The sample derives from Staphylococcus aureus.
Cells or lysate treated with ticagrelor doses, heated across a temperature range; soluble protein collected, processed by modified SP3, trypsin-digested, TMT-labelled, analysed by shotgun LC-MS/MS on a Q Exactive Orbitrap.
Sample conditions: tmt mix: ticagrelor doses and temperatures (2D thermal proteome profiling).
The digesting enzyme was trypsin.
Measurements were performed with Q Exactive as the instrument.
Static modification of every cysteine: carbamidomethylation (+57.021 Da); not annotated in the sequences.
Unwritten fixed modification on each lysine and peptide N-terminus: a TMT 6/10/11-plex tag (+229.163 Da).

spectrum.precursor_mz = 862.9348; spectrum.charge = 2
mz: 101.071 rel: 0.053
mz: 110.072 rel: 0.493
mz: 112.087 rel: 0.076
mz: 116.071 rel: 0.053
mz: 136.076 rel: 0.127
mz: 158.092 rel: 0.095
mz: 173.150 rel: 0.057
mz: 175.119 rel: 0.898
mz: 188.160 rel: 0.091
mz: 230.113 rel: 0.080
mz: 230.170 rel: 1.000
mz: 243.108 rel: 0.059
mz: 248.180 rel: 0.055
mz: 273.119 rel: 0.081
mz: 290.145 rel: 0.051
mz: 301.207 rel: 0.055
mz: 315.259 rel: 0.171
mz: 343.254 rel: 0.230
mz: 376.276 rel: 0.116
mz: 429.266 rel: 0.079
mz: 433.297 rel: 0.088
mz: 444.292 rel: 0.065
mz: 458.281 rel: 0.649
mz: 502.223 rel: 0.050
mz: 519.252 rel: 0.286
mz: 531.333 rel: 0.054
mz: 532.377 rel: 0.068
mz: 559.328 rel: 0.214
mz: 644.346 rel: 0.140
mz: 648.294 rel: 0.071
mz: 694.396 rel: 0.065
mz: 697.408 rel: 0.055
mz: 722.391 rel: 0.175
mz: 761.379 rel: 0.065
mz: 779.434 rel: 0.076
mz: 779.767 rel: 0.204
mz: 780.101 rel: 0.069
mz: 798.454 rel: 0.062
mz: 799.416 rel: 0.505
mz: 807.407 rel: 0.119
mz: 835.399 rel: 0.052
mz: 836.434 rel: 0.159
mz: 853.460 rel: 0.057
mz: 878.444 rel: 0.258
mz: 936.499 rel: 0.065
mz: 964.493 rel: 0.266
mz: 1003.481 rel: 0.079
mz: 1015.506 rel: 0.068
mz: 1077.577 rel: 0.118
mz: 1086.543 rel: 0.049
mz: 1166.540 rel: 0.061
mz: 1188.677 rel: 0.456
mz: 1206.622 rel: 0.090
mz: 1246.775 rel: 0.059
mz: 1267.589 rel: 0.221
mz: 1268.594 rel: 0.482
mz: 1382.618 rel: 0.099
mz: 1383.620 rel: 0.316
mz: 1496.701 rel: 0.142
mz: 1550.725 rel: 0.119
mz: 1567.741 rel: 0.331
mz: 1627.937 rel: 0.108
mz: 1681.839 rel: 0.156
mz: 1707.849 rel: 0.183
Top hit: LDTYNQLETQDR
Est. probability: 0.99
PTMs: only the fixed ones
Molecular formula: C70[13C]4H118N19[15N]O27
Monoisotopic mass: 1723.8580 Da
Intensity explained: 52%
Bonds covered: 10 of 11
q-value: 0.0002
Protein: Protein-arginine kinase (mcsB, P65205)
Location: 248-259
Protein's organism: Staphylococcus aureus
What each peak is:
mz: 101.071 rel: 0.053 label: immonium Q
mz: 110.072 rel: 0.493 label: unknown
mz: 112.087 rel: 0.076 label: immonium R-NH3
mz: 116.071 rel: 0.053 label: unknown
mz: 136.076 rel: 0.127 label: immonium Y
mz: 158.092 rel: 0.095 label: y(1)-NH3
mz: 173.150 rel: 0.057 label: unknown
mz: 175.119 rel: 0.898 label: y(1)
mz: 188.160 rel: 0.091 label: unknown
mz: 230.113 rel: 0.080 label: TQ internal
mz: 230.170 rel: 1.000 label: tag ion
mz: 243.108 rel: 0.059 label: NQ internal
mz: 248.180 rel: 0.055 label: unknown
mz: 273.119 rel: 0.081 label: y(2)-NH3
mz: 290.145 rel: 0.051 label: y(2)
mz: 301.207 rel: 0.055 label: unknown
mz: 315.259 rel: 0.171 label: a(1)
mz: 343.254 rel: 0.230 label: b(1)
mz: 376.276 rel: 0.116 label: unknown
mz: 429.266 rel: 0.079 label: unknown
mz: 433.297 rel: 0.088 label: unknown
mz: 444.292 rel: 0.065 label: unknown
mz: 458.281 rel: 0.649 label: b(2)
mz: 502.223 rel: 0.050 label: y(4)-NH3
mz: 519.252 rel: 0.286 label: y(4)
mz: 531.333 rel: 0.054 label: a(3)
mz: 532.377 rel: 0.068 label: unknown
mz: 559.328 rel: 0.214 label: b(3)
mz: 644.346 rel: 0.140 label: unknown
mz: 648.294 rel: 0.071 label: y(5)
mz: 694.396 rel: 0.065 label: a(4)
mz: 697.408 rel: 0.055 label: unknown
mz: 722.391 rel: 0.175 label: b(4)
mz: 761.379 rel: 0.065 label: y(6)
mz: 779.434 rel: 0.076 label: unknown
mz: 779.767 rel: 0.204 label: unknown
mz: 780.101 rel: 0.069 label: unknown
mz: 798.454 rel: 0.062 label: unknown
mz: 799.416 rel: 0.505 label: unknown
mz: 807.407 rel: 0.119 label: unknown
mz: 835.399 rel: 0.052 label: unknown
mz: 836.434 rel: 0.159 label: b(5)
mz: 853.460 rel: 0.057 label: unknown
mz: 878.444 rel: 0.258 label: unknown
mz: 936.499 rel: 0.065 label: a(6)
mz: 964.493 rel: 0.266 label: b(6)
mz: 1003.481 rel: 0.079 label: y(8)
mz: 1015.506 rel: 0.068 label: unknown
mz: 1077.577 rel: 0.118 label: b(7)
mz: 1086.543 rel: 0.049 label: unknown
mz: 1166.540 rel: 0.061 label: y(9)
mz: 1188.677 rel: 0.456 label: unknown
mz: 1206.622 rel: 0.090 label: b(8)
mz: 1246.775 rel: 0.059 label: unknown
mz: 1267.589 rel: 0.221 label: y(10)
mz: 1268.594 rel: 0.482 label: unknown
mz: 1382.618 rel: 0.099 label: y(11)
mz: 1383.620 rel: 0.316 label: unknown
mz: 1496.701 rel: 0.142 label: unknown
mz: 1550.725 rel: 0.119 label: unknown
mz: 1567.741 rel: 0.331 label: unknown
mz: 1627.937 rel: 0.108 label: unknown
mz: 1681.839 rel: 0.156 label: unknown
mz: 1707.849 rel: 0.183 label: unknown